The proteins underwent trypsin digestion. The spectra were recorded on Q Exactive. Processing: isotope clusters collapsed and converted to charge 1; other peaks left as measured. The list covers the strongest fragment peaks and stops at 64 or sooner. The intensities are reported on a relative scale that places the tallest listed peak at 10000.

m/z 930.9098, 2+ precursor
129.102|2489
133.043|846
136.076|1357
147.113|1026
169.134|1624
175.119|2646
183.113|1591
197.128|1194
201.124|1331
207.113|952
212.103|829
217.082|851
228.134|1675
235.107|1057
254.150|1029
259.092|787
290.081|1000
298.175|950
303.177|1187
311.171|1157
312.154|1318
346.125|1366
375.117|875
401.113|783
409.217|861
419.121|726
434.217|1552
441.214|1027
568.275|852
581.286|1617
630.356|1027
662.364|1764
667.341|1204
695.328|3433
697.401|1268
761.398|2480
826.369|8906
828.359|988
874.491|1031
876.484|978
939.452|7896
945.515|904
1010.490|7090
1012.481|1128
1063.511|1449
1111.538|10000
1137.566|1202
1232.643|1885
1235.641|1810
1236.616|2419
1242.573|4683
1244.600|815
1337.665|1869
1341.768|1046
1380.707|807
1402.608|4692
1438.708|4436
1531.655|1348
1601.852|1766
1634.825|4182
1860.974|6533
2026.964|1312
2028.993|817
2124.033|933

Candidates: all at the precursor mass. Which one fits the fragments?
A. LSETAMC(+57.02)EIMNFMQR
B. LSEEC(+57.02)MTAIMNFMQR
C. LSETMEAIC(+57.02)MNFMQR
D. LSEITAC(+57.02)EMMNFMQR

LSEEC(+57.02)MTAIMNFMQR (B). Looking at matched b and y ions, we get 9 for A, 13 for B, 8 for C and 8 for D.

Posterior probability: 0.99
What each peak is:
1111.538,y9
826.369,y6
939.452,y7
1010.490,y8
1402.608,y11
1242.573,y10
695.328,y5
175.119,y1
581.286,y4
183.113,b2-H2O
434.217,y3
346.125,internal SEE
1531.655,y12
201.124,b2
312.154,b3-H2O
303.177,y2
290.081,internal EC(+57.02)
217.082,internal SE
133.043,immonium C(cam)
259.092,internal EE
401.113,internal EEC(+57.02)-H2O
419.121,internal EEC(+57.02)